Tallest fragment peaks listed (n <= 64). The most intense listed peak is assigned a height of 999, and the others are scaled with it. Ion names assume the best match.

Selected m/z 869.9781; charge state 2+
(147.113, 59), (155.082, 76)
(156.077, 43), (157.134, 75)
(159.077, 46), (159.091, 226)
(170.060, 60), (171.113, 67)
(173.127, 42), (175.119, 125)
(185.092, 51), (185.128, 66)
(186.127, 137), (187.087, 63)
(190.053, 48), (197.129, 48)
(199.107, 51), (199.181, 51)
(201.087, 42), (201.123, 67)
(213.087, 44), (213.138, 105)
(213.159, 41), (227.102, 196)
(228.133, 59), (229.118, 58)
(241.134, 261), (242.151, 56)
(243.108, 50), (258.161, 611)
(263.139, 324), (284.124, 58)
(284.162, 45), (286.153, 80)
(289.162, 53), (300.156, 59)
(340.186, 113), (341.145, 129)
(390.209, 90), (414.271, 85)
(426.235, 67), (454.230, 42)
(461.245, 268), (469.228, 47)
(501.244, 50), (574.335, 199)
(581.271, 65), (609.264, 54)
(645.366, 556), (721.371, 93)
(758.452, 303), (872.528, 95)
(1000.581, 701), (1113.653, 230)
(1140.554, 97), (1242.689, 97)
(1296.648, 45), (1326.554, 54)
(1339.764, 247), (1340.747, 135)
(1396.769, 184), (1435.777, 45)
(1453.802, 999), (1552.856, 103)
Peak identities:
m/z 155.082: int(GP)
m/z 157.134: int(IA-28)
m/z 159.077: int(TG)
m/z 159.091: Imm-W
m/z 175.119: y1
m/z 185.128: int(IA)
m/z 199.107: int(PE-28)
m/z 227.102: int(PE)
m/z 258.161: a2
m/z 284.124: int(GPE)
m/z 286.153: b2
m/z 289.162: y3
m/z 340.186: int(PEI)
m/z 341.145: int(GGPE)
m/z 390.209: y4
m/z 461.245: y5
m/z 469.228: int(PEIE)
m/z 574.335: y6
m/z 645.366: y7
m/z 721.371: b7-18
m/z 758.452: y8
m/z 1000.581: y10
m/z 1113.653: y11
m/z 1242.689: y12
m/z 1339.764: y13
m/z 1396.769: y14
m/z 1435.777: y15-18
m/z 1453.802: y15
m/z 1552.856: y16
Matches: {"WVGGPEIELIAIATGGR": "very high, 99%"}
Theoretical neutral mass: 1737.9414 Da
Precursor error: +0.2 ppm
Matched intensity: 69%
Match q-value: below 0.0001
Taxon: Homo sapiens
Observed mass: 1737.942 Da

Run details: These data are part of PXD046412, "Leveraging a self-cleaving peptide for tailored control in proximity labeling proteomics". Source species: Homo sapiens. Conditions of this sample: material: cells; extract: streptavidin pull-down of biotinylated proteins. Proteins were subjected to digestion with trypsin. Note that the instrument was Q Exactive HF. Fragment m/z values are singly charged equivalents where a charge could be assigned, and as recorded otherwise.